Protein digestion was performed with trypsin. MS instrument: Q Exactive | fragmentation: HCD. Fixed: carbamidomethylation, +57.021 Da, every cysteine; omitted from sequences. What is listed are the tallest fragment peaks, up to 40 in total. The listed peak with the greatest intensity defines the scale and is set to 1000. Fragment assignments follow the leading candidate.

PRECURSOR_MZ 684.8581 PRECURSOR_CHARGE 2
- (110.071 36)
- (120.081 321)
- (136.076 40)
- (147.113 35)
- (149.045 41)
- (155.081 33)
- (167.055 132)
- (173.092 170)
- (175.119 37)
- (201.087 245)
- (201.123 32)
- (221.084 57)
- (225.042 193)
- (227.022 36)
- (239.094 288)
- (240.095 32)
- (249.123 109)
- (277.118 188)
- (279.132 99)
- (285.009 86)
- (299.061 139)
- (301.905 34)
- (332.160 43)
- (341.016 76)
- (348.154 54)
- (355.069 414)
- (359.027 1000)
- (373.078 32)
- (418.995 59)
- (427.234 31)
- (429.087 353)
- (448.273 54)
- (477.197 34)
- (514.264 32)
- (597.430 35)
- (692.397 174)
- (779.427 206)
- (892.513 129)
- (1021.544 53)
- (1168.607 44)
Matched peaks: 147.113 is y(1), 448.273 is y(4), 692.397 is y(6), 779.427 is y(7), 892.513 is y(8), 1021.544 is y(9), 201.087 is b(2), 348.154 is b(3), 477.197 is b(4), 173.092 is a(2), 332.160 is int SPF, 120.081 is immonium F
Candidate peptides: {"AEFEISPFSLTK": "99%"}
Elemental formula: C64H97N13O20; Share of listed intensity explained: 29%; Cleavages seen: 7 of 11; Neutral mass: 1367.702 Da